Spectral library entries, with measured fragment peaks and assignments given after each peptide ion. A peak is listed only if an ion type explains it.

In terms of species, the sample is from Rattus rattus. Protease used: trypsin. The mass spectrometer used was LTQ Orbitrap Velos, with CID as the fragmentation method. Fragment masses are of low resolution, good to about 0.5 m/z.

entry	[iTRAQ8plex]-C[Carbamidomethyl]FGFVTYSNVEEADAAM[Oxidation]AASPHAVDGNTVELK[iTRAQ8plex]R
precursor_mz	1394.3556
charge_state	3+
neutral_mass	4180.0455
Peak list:
mass_to_charge 465.2 | ab 6 | label b1
mass_to_charge 607.5 | ab 5 | label y2
mass_to_charge 612.4 | ab 8 | label b2
mass_to_charge 669.3 | ab 6 | label b3
mass_to_charge 720.6 | ab 16 | label y3
mass_to_charge 816.5 | ab 20 | label b4
mass_to_charge 817.6 | ab 8 | label b4 iso1
mass_to_charge 849.8 | ab 6 | label y4
mass_to_charge 870.7 | ab 17 | label y13^2
mass_to_charge 914.2 | ab 6 | label y14^2
mass_to_charge 915.6 | ab 27 | label b5
mass_to_charge 916.6 | ab 12 | label b5 iso1
mass_to_charge 948.7 | ab 5 | label y5
mass_to_charge 998.6 | ab 11 | label b6-H2O
mass_to_charge 999.5 | ab 5 | label b6-H2O iso1
mass_to_charge 1016.6 | ab 11 | label b6
mass_to_charge 1017.7 | ab 5 | label b6 iso1
mass_to_charge 1129.9 | ab 9 | label y19^2
mass_to_charge 1161.8 | ab 11 | label b7-H2O
mass_to_charge 1162.7 | ab 6 | label b7-H2O iso1
mass_to_charge 1179.7 | ab 14 | label b7
mass_to_charge 1203.8 | ab 5 | label y8-NH3
mass_to_charge 1204.8 | ab 4 | label y8-NH3 iso1
mass_to_charge 1220.8 | ab 100 | label y8
mass_to_charge 1335.8 | ab 21 | label y9
mass_to_charge 1336.7 | ab 15 | label y9 iso1
mass_to_charge 1434.8 | ab 16 | label y10
mass_to_charge 1435.8 | ab 13 | label y10 iso1
mass_to_charge 1449.4 | ab 10 | label y25-H2O^2
mass_to_charge 1479.8 | ab 22 | label b10
mass_to_charge 1488.9 | ab 5 | label y11-NH3
mass_to_charge 1505.8 | ab 18 | label y11
mass_to_charge 1506.9 | ab 13 | label y11 iso1
mass_to_charge 1608.8 | ab 12 | label b11
mass_to_charge 1609.9 | ab 10 | label b11 iso1
mass_to_charge 1633.9 | ab 5 | label y28^2
mass_to_charge 1643.1 | ab 8 | label y12
mass_to_charge 1738.0 | ab 13 | label b12
mass_to_charge 1738.9 | ab 9 | label b12 iso1
mass_to_charge 1739.9 | ab 35 | label y13
mass_to_charge 1741.0 | ab 36 | label y13 iso1
mass_to_charge 1785.4 | ab 4 | label y31^2
mass_to_charge 1827.2 | ab 17 | label y14
mass_to_charge 1828.1 | ab 14 | label y14 iso1
mass_to_charge 1859.2 | ab 5 | label y32^2
mass_to_charge 1923.8 | ab 28 | label b14
mass_to_charge 1924.8 | ab 18 | label b14 iso1
mass_to_charge 1994.8 | ab 5 | label b15
mass_to_charge 1995.8 | ab 5 | label b15 iso1
$$$$
Probability correct: 0.99